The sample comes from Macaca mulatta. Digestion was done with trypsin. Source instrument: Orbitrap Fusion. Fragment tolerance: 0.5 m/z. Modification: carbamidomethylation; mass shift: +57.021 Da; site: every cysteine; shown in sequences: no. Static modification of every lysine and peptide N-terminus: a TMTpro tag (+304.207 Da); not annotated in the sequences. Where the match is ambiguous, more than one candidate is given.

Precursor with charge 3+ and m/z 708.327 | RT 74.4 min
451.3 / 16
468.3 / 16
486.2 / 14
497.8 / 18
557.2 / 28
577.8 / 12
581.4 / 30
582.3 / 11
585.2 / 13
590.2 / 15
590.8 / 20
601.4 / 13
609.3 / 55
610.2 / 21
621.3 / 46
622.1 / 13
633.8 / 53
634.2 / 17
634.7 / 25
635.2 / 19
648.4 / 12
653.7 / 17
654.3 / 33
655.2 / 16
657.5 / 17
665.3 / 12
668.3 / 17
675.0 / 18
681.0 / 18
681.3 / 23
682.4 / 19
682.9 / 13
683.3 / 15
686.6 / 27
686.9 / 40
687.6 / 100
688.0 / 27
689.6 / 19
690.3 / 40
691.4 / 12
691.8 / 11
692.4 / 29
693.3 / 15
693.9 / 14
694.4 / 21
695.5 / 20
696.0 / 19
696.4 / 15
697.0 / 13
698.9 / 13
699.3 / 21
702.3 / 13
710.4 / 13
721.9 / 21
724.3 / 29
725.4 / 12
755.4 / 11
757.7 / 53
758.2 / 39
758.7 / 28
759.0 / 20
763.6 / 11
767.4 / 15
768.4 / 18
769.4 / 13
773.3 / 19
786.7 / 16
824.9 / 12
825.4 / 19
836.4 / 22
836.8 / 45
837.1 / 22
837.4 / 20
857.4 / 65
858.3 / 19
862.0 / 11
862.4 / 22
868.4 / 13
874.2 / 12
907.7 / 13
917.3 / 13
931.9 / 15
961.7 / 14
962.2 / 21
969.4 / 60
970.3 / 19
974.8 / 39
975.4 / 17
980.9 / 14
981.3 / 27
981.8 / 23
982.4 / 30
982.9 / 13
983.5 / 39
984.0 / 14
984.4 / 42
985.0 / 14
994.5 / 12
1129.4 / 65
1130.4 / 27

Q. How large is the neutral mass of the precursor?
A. 2121.959 Da. Working: subtract the proton mass 1.00728 from the m/z, then multiply by 3.

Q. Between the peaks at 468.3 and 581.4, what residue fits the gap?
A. The match is leucine or isoleucine (L/I): gap 113.1, residue mass 113.1.

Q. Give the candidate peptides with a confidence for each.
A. YIEFHCNMDGYVDR
Confidence in the match: 99%

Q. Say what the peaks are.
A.
b1: 468.3
b2: 581.4
b2 isotope: 582.3
y5: 609.3
y5 isotope: 610.2
y10^2: 633.8
b3-18: 692.4
b3-18 isotope: 693.3
b3: 710.4
y6: 724.3
y6 isotope: 725.4
b9^2: 757.7
b4: 857.4
b4 isotope: 858.3
y8: 969.4
y8 isotope: 970.3
b13^2: 974.8
b5: 994.5
y9: 1129.4
y9 isotope: 1130.4

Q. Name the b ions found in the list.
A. b1, b2, b3, b4, b5, b9 and b13.

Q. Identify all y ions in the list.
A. y5, y6, y8, y9 and y10.